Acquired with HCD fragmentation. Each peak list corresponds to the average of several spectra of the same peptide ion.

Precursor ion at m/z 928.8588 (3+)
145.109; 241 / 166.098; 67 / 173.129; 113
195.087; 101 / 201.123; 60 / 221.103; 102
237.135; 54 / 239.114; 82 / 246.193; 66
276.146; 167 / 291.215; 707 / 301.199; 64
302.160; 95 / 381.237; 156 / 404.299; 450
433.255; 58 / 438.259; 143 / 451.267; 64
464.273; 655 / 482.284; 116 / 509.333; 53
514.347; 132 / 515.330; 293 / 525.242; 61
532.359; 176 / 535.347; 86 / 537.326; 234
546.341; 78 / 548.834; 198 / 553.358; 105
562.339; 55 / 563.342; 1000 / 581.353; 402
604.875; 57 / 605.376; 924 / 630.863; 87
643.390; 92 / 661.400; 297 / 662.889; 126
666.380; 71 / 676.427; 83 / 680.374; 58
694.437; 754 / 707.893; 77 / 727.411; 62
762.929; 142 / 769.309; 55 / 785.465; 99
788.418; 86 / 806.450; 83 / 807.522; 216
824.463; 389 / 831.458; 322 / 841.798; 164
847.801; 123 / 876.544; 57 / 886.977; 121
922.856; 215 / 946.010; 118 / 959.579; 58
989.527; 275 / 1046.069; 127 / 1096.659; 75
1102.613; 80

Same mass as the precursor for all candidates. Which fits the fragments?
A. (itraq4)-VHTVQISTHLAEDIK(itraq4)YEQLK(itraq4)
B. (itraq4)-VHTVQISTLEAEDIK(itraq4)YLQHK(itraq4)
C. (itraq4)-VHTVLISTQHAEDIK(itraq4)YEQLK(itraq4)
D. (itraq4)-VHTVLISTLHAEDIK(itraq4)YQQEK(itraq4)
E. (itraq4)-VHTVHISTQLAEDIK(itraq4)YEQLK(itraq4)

Answer: C, (itraq4)-VHTVLISTQHAEDIK(itraq4)YEQLK(itraq4). Matches (b and y ions) = 18 for A, 7 for B, 25 for C, 10 for D and 18 for E.

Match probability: 99%
Explained peaks: y1 = 291.215, y2 = 404.299, y3 = 532.359, y4 = 661.400, y5 = 824.463, y6 = 1096.659, y6 2+ = 548.834, y7 2+ = 605.376, y8 2+ = 662.889, y9 2+ = 727.411, y10 2+ = 762.929, y11 2+ = 831.458, y13 2+ = 946.010, y14 2+ = 989.527, y15 2+ = 1046.069, y16 2+ = 1102.613, y19 3+ = 847.801, b2 = 381.237, b3 = 482.284, b4 = 581.353, b5 = 694.437, b6 = 807.522, b9 2+ = 562.339, b10 2+ = 630.863, b11 2+ = 666.380, b13 2+ = 788.418, y3-H2O = 514.347, y3-NH3 = 515.330, y4-H2O = 643.390, y5-H2O = 806.450, y12-NH3 2+ = 886.977, b3-H2O = 464.273, b4-H2O = 563.342, b5-H2O = 676.427, b7-H2O = 876.544, a4 = 553.358, precursor-H2O 3+ = 922.856, internal TV-CO = 173.129, internal TV = 201.123, internal HT-H2O = 221.103, internal HT = 239.114, internal HTVL = 451.267, intact tag = 145.109